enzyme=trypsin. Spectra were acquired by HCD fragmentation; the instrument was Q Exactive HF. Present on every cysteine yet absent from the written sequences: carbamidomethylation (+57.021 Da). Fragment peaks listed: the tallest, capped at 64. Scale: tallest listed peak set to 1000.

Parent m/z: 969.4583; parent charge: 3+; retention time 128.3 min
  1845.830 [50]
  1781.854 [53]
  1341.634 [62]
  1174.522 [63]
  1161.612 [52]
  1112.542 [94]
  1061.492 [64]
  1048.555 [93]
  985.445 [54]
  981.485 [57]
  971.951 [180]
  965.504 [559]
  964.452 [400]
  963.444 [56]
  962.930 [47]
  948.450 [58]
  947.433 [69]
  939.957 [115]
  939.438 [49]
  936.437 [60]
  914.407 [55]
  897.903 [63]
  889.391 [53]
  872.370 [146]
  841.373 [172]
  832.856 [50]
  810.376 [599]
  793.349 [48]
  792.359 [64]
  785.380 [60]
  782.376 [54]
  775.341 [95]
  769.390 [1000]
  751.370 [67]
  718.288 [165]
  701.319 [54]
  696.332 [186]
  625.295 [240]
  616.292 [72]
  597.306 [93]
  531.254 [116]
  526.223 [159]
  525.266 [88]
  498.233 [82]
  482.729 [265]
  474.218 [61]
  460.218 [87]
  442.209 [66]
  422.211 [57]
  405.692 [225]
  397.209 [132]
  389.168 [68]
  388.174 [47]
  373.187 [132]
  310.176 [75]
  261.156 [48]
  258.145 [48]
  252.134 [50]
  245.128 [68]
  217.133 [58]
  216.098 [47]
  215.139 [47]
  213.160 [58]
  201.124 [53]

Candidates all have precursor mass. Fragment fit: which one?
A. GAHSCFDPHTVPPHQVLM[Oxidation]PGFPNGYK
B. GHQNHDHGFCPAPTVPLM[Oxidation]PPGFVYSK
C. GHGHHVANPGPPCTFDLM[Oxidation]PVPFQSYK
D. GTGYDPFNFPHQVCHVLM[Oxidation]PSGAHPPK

Candidate C, GHGHHVANPGPPCTFDLM[Oxidation]PVPFQSYK. b and y ions that find a matching peak: 2 for A, 1 for B, 20 for C and 2 for D.

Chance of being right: 99%
Assignments:
216.098 internal QS
217.133 internal PF-CO
245.128 internal PF
252.134 internal PGP
310.176 y2
373.187 internal PFQ
389.168 b4
397.209 y3
405.692 b8++
422.211 internal HVAN
460.218 internal PFQS
474.218 b10-NH3++
482.729 b10++
498.233 a5
525.266 y4
526.223 b5
531.254 b11++
625.295 b6
696.332 b7
701.319 b14-H2O++
718.288 internal PPCTFD
751.370 y6-H2O
769.390 y6
775.341 b15-NH3++
782.376 a8
792.359 b8-H2O
793.349 b8-NH3
810.376 b8
832.856 b16-NH3++
841.373 b16++
889.391 b17-NH3++
897.903 b17++
939.957 y16-CH4SO++
947.433 b10-NH3
963.444 precursor-H2O+++
964.452 b10
965.504 y8
971.951 y16++
1061.492 b11
1112.542 y9
1781.854 y15-CH4SO
1845.830 y15